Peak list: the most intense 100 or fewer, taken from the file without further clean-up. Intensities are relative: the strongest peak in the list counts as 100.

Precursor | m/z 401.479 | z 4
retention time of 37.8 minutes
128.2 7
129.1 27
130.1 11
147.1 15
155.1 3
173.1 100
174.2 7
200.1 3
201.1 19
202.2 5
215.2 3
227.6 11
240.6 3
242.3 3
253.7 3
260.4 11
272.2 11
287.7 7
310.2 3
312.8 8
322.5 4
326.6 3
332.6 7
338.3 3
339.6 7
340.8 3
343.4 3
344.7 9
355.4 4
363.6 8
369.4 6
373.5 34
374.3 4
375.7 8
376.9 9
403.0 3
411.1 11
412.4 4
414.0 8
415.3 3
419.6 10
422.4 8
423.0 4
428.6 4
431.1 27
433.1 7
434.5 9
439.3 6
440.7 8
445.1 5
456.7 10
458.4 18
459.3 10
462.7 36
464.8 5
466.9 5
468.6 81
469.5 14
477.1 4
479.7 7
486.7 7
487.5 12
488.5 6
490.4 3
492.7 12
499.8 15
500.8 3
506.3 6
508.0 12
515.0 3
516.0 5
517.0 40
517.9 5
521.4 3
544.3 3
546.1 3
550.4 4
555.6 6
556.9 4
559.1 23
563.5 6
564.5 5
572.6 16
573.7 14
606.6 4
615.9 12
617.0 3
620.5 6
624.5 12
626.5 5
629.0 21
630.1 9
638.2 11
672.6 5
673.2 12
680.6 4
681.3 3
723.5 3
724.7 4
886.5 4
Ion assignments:
147.1 → y1 +K
260.4 → y2 +I
373.5 → y3 +L
487.5 → y4 +N
624.5 → y5 +H
723.5 → y6 +V
431.1 → y7 2+ +H
517.0 → y9 2+ +GD
638.2 → y11 2+ +EL
468.6 → y12 3+ +K
201.1 → b2 +SI
458.4 → b4 +KE
440.7 → b8 2+
559.1 → b10 2+ +VH
615.9 → b11 2+ +N
411.1 → b11 3+
129.1 → y1-H2O
173.1 → a2
374.3 → y3 isotope
Proposed peptide: SIKELGDHVHNLIK [near certain]
PTMs: none | Calculated monoisotopic mass: 1601.8889 Da | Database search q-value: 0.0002 | Precursor neutral mass: 1601.887 Da | Residues the ladder does not order: S1-I2, G6-D7

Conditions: The sample was obtained from Sus scrofa domesticus. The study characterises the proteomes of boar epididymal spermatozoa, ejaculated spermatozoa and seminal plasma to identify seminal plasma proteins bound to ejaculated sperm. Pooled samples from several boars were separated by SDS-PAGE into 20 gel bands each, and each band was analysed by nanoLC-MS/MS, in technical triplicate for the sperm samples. The sample: strain: Pietrain; material: epididymal spermatozoa; health: mature fertile; fraction: gel band 15; extract: SDS extraction, SDS-PAGE in-gel tryptic digest. The peptides come from proteins digested with trypsin. The fragmentation method was CID, and the measurements were made on LTQ Orbitrap Velos. Fragment tolerance: 0.5 m/z.